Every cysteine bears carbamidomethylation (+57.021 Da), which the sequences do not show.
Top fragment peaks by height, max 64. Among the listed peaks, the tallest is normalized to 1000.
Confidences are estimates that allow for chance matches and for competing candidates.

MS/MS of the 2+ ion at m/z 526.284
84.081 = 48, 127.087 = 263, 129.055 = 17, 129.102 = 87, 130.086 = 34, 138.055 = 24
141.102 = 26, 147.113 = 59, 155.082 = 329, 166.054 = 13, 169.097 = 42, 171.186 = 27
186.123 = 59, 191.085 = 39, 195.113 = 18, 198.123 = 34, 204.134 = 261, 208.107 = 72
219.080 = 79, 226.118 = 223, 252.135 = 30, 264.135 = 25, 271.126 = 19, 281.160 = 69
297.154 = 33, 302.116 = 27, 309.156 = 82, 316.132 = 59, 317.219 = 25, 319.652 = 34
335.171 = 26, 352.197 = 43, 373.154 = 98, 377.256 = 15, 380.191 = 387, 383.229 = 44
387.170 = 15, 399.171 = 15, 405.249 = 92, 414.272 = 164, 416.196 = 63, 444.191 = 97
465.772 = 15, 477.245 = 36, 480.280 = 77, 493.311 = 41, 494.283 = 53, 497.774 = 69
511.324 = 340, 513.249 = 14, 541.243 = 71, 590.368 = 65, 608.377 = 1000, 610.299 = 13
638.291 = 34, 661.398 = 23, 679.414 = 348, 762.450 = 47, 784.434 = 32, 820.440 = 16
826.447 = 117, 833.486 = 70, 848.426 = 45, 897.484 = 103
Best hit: GPAM[Oxidation]APPPIGK, probability 99%
PTMs: oxidation on M4
Calculated monoisotopic mass: 1050.5532 Da
Explained intensity: 89%
Cleavages seen: 10 of 10
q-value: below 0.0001
Precursor neutral mass: 1050.553 Da
Residues the ladder does not order: none
Ions assigned:
| m/z | ion |
|---|---|
| 608.377 | y6 |
| 380.191 | b5-CH4SO |
| 679.414 | y7 |
| 511.324 | y5 |
| 155.082 | b2 |
| 127.087 | a2 |
| 204.134 | y2 |
| 226.118 | b3 |
| 414.272 | y4 |
| 826.447 | y8 |
| 897.484 | y9 |
| 373.154 | b4 |
| 444.191 | b5 |
| 405.249 | internal PPPI |
| 129.102 | y1-H2O |
| 309.156 | b4-CH4SO |
| 219.080 | internal AM[Oxidation] |
| 208.107 | b3-H2O |
| 541.243 | b6 |
| 833.486 | y9-CH4SO |
| 497.774 | y10++ |
| 416.196 | a5 |
| 316.132 | internal PAM[Oxidation] |
| 186.123 | y2-H2O |
| 147.113 | y1 |
| 494.283 | precursor-CH4SO++ |
| 84.081 | K-NH3 immonium |
| 762.450 | y8-CH4SO |
| 848.426 | b9 |
| 169.097 | internal PA |
| 191.085 | internal AM[Oxidation]-CO |
| 477.245 | b6-CH4SO |
| 198.123 | a3 |
| 638.291 | b7 |
| 130.086 | y1-NH3 |
| 784.434 | b9-CH4SO |
| 141.102 | internal PA-CO |
| 317.219 | y3 |
| 195.113 | internal PP |
| 820.440 | a9 |
| 465.772 | y10-CH4SO++ |
| 387.170 | internal PAM[Oxidation]A |
| 513.249 | a6 |
| 610.299 | a7 |

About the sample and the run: The sample analysed here came from Sordaria macrospora. Sample details: strain: R19027 (wild type); genotype: wild type; genome: PRJNA391581; material: mycelium; time: 7 days; medium: BMM liquid medium; method: trypsin digestion, pH 8. Protein digestion was performed with trypsin.